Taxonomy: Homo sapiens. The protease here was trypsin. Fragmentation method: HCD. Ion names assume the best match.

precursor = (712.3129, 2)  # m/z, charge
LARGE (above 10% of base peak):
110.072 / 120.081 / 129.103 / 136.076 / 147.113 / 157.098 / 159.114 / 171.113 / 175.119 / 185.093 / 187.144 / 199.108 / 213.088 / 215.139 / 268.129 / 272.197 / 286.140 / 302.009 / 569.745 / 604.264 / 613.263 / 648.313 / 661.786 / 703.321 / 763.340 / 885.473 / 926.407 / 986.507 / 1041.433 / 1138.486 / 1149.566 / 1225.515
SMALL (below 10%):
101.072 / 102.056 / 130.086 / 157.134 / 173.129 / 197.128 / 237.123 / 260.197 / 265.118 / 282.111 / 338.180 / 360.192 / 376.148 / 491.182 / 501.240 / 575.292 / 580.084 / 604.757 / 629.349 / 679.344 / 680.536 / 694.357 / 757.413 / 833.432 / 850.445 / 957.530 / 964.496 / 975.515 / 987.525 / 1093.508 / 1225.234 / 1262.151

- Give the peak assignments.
  120.081 imm(F); 136.076 imm(Y); 157.098 int PS-CO; 171.113 a2; 175.119 y1; 185.093 int PS; 199.108 b2; 213.088 int PD; 268.129 b3-H2O; 286.140 b3; 338.180 y2; 376.148 int PDY; 501.240 y3; 569.745 y8(2+); 604.264 y9-H2O(2+); 613.263 y9(2+); 648.313 y4; 661.786 y10(2+); 763.340 y5; 926.407 y6; 1041.433 y7; 1138.486 y8; 1225.515 y9

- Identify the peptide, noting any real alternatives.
  TPSPDYDFYYR
Estimated confidence: almost certain

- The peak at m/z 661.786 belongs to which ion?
  The annotation at m/z 661.786 is y10(2+), which stands for the last 10 residues (PSPDYDFYYR), charge 2+.

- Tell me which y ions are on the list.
  y1, y2, y3, y4, y5, y6, y7, y8, y9 and y10.

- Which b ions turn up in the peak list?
  b2 and b3.

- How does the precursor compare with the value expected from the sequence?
  The m/z should be 712.3119 in theory, so the error is +1.4 ppm.